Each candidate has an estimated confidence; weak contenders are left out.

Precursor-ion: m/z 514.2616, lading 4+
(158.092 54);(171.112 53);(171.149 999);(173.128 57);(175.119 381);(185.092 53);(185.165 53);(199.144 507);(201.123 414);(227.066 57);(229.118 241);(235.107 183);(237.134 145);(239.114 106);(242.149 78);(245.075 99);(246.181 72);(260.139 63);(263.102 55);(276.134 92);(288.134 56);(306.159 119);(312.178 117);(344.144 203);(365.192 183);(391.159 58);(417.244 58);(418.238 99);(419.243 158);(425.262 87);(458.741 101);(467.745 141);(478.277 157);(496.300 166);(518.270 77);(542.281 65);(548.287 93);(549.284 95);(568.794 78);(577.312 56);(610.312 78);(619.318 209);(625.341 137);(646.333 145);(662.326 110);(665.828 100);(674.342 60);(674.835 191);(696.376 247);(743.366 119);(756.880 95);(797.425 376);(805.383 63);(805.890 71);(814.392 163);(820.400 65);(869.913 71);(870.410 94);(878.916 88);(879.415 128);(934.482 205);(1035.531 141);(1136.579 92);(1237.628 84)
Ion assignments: {"158.092": "y1-17", "171.149": "a2", "175.119": "y1", "199.144": "b2", "201.123": "internal-VE-28", "227.066": "internal-ED-18", "229.118": "internal-VE", "235.107": "internal-DF-28", "239.114": "internal-TH", "245.075": "internal-ED", "263.102": "internal-DF", "276.134": "internal-FQ", "312.178": "y2", "344.144": "internal-VED", "391.159": "internal-DFQ", "425.262": "y3", "458.741": "y8-18(2+)", "467.745": "y8(2+)", "496.300": "y4", "518.270": "y9(2+)", "542.281": "b5", "568.794": "y10(2+)", "610.312": "y11-18(2+)", "619.318": "y11(2+)", "625.341": "y5", "674.342": "y12-18(2+)", "674.835": "y12-17(2+)", "696.376": "y6", "756.880": "y13(2+)", "797.425": "y7", "805.383": "y14-18(2+)", "805.890": "y14-18(2+) 13C", "814.392": "y14(2+)", "869.913": "y15-18(2+)", "870.410": "y15-18(2+) 13C", "878.916": "y15(2+)", "879.415": "y15(2+) 13C", "934.482": "y8", "1035.531": "y9", "1136.579": "y10", "1237.628": "y11"}
ID: VVVEDFQTTTHTAEALHR
Match probability: 99%
Modifications: none
Molecular formula: C89H140N26O30
Precursor mass error: -2.7 ppm
Matched intensity: 76%
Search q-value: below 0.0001
From protein: Outer membrane protein assembly factor BamD (bamD, Q5LU52)
Location: 201-218
Organism: Ruegeria pomeroyi

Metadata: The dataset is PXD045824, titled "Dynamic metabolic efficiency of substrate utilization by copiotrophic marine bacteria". Organisms in this study: Alteromonas macleodii and Ruegeria pomeroyi DSS-3. Sample details: strain: DSS-3; material: cells; medium: acetate. The peptides come from proteins digested with trypsin. The data come from Orbitrap Fusion.